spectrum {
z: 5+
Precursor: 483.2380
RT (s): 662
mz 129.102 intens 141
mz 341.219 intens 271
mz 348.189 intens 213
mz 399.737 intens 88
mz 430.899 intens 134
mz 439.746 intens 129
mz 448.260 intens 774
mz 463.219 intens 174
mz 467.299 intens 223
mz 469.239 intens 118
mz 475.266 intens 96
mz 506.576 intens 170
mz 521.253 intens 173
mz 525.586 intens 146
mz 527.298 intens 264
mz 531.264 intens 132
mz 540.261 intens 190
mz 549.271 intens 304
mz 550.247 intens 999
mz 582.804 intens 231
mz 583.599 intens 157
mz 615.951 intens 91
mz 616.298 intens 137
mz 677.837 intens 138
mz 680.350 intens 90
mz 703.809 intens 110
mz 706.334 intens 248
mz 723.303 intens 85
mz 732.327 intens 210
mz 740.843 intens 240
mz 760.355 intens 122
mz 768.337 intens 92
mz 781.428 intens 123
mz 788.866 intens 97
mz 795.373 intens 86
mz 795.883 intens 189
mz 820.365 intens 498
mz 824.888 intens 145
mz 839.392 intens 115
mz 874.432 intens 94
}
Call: QNAVEKDEEHKDIAVGVSDSNK
Assignment confidence: possible
Other contenders: none
Matched peaks:
- 129.102: y_1-18
- 341.219: int(IAVG)
- 348.189: y_3
- 463.219: y_4
- 550.247: y_5
- 703.809: b_12-17^2
- 706.334: y_7
- 760.355: b_13-17^2
- 768.337: b_7-17
- 795.373: b_14-18^2
- 795.883: b_14-17^2

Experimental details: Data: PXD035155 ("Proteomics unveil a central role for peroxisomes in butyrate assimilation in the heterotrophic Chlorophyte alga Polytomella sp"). The sample is from Polytomella sp. SAG 198.80. Recorded for this sample: strain: SAG 198.80; material: cells; medium: HAP medium with acetate (1 gC/L); time: exponential growth phase. Digestion was done with trypsin. Mass spectrometer: Q Exactive HF.